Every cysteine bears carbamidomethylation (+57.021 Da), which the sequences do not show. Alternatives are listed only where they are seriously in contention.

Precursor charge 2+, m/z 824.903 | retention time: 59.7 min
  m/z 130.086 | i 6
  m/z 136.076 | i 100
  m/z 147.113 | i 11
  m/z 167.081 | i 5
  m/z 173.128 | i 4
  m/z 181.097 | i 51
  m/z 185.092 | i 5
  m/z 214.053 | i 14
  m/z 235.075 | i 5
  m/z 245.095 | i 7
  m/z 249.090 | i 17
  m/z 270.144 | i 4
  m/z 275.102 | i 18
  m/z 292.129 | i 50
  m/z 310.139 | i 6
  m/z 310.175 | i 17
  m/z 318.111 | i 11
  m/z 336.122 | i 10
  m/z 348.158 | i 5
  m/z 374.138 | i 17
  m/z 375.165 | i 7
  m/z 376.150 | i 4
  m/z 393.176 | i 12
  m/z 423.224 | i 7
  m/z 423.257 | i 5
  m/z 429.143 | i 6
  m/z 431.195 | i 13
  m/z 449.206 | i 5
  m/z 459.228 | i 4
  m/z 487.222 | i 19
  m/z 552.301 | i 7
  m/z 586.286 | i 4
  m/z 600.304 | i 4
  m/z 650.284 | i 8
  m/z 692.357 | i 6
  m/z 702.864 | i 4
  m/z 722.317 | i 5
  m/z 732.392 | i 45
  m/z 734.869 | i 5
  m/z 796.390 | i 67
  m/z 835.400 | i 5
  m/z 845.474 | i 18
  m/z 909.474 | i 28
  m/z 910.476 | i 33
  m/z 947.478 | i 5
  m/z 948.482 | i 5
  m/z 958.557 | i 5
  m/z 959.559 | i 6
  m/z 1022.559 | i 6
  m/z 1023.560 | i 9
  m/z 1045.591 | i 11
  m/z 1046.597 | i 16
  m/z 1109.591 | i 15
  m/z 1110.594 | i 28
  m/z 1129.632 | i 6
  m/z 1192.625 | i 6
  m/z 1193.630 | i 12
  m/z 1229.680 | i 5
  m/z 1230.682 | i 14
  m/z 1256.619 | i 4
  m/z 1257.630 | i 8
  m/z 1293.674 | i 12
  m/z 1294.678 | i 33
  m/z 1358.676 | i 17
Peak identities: {"y1 +K": 147.113, "y2 +Y": 310.175, "y3 +L": 423.257, "y4 +E": 552.301, "y6 +PM[Oxidation]": 796.390, "y7 +L": 909.474, "y8 +I": 1022.559, "y9 +S": 1109.591, "y10 +M[Oxidation]": 1256.619, "b2 +YQ": 292.129, "b3 +T": 393.176, "y1-NH3": 130.086, "y6-CH4SO": 732.392, "y7-CH4SO": 845.474, "y8-CH4SO": 958.557, "y9-CH4SO": 1045.591, "y10-CH4SO": 1192.625, "y11-CH4SO": 1293.674, "b2-NH3": 275.102, "b3-H2O": 375.165, "b3-NH3": 376.150, "b6-H2O": 722.317, "b7-H2O": 835.400, "M[Oxidation]S internal": 235.075, "PM[Oxidation] internal": 245.095, "TM[Oxidation] internal": 249.090, "TM[Oxidation]S-H2O internal": 318.111, "TM[Oxidation]S internal": 336.122, "M[Oxidation]SI internal": 348.158, "PM[Oxidation]E internal": 374.138, "TM[Oxidation]SI internal": 449.206, "LPM[Oxidation]E internal": 487.222, "PM[Oxidation]ELY internal": 650.284, "Imm-Y": 136.076, "y8-CH4SO iso1": 959.559}
Best hit: YQTM[Oxidation]SILPM[Oxidation]ELYK (very strong, 99%)
PTMs: oxidation on M4 and oxidation on M9; Theoretical neutral mass: 1647.7888 Da; Share of listed intensity explained: 63%; Bonds covered: 10 of 12; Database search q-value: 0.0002; Protein's organism: Mus musculus

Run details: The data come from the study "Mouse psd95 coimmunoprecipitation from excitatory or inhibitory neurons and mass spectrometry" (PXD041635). The sample material stems from Mus musculus. Conditions of this sample: genotype: PSD95-GFP knock-in, Cre in CaMKII excitatory neurons; neuron type: excitatory; extract: GFP nanobody pull-down of PSD95 complexes. Peptides were generated by digestion with trypsin. Spectra were recorded on LTQ using HCD fragmentation.